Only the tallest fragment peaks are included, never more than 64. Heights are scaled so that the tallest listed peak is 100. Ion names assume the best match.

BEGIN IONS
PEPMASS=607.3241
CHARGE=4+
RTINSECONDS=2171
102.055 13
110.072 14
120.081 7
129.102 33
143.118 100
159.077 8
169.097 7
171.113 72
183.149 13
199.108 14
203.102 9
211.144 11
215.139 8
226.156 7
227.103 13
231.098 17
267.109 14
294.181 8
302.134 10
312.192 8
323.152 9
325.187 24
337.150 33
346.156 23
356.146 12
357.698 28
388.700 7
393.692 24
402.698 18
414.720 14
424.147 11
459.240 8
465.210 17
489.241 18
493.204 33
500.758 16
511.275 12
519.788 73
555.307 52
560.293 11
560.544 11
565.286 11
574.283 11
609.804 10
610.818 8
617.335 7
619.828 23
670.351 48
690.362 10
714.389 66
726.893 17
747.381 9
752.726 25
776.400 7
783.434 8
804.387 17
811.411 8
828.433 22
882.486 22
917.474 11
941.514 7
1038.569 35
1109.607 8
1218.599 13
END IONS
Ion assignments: 489.241 y4, 617.335 y5 +K, 714.389 y6 +P, 357.698 y6²⁺, 828.433 y7 +N, 414.720 y7²⁺, 941.514 y8 +L, 1038.569 y9 +P, 519.788 y9²⁺, 1109.607 y10 +A, 555.307 y10²⁺, 619.828 y11²⁺ +E, 670.351 y12²⁺ +T, 726.893 y13²⁺ +L, 783.434 y14²⁺ +L, 882.486 y16²⁺ +PT, 752.726 y20³⁺, 776.400 y21³⁺ +A, 171.113 b2 +VA, 811.411 y7-NH3, 511.275 y9-NH3²⁺, 610.818 y11-H2O²⁺, 323.152 b6-H2O²⁺, 143.118 a2, 169.097 int AP, 183.149 int PL-CO, 199.108 int PT, 203.102 int TE-CO, 211.144 int PL, 215.139 int TL, 226.156 int PK, 227.103 int PE, 231.098 int TE, 267.109 int EH, 294.181 int PTL-H2O, 302.134 int TEA, 312.192 int PTL, 325.187 int PLN, 356.146 int PEE, 465.210 int EHPT, 493.204 int PEEH, 102.055 imm E, 110.072 imm H
Interpretation: VAPEEHPTLLTEAPLNPKANRE
Certainty: confident
Also possible: none
Modifications: none
Monoisotopic mass: 2425.2601 Da
Error: +2.9 ppm
Explained intensity: 76%
Bonds covered: 14 of 21
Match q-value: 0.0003
Measured neutral mass: 2425.267 Da
Order taken from the database: P3-H6, P7-T8, A19-E22

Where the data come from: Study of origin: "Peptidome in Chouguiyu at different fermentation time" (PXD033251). Taxon: Siniperca chuatsi. Experimental condition: material: fermented fish (Chouguiyu); treatment: spontaneous fermentation; time: 8 days fermentation; extract: peptide extract (0.01 M HCl, ethanol deproteinised). No digest: the peptides were measured without adding a protease. Mass spectrometer: Q Exactive HF. Fragmentation method: HCD.